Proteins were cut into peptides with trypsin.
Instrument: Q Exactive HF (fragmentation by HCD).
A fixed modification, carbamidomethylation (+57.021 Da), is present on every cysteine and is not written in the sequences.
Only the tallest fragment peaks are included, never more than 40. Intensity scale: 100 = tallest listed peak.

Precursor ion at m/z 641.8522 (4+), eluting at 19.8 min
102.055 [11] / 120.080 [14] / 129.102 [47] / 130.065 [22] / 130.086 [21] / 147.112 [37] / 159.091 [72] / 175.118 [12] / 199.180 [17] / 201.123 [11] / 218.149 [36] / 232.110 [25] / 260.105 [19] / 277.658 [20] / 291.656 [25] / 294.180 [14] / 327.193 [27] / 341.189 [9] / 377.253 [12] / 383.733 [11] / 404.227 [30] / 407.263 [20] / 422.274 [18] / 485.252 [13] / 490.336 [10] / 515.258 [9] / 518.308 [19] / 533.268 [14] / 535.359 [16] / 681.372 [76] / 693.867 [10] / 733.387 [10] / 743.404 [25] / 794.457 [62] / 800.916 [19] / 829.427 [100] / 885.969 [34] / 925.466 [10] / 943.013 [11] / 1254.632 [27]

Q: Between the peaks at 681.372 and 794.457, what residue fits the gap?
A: The gap equals 113.085 and corresponds to leucine or isoleucine (L/I), which has a residue mass of 113.084.

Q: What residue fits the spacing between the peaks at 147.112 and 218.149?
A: It works out to 71.037, which fits alanine (A) (residue mass 71.037).

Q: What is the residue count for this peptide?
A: Length: 23 residues.

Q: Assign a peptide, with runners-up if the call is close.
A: CVKPPVIIGDVSRPEAITVEWAK
Confidence in the match: secure

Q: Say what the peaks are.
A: {"102.055": "E immonium", "129.102": "y1-H2O", "130.086": "y1-NH3", "147.112": "y1", "159.091": "W immonium", "201.123": "y2-NH3", "218.149": "y2", "232.110": "a2", "260.105": "b2", "291.656": "b5^2+", "294.180": "internal PPV", "341.189": "b6^2+", "404.227": "y3", "407.263": "internal PPVI", "422.274": "internal VKPP", "485.252": "b4", "515.258": "y4-H2O", "533.268": "y4", "681.372": "b6", "693.867": "y12^2+", "733.387": "y6", "743.404": "y13^2+", "794.457": "b7", "800.916": "y14^2+", "829.427": "y15^2+", "885.969": "y16^2+"}

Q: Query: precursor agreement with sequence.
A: With a calculated m/z of 641.8531, the error comes to -1.4 ppm.

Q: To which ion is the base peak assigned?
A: m/z 829.427, ion y15^2+, the last 15 residues (GDVSRPEAITVEWAK), charge 2+.

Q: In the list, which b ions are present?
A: b2, b4, b5, b6 and b7.

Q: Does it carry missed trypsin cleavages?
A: No, none.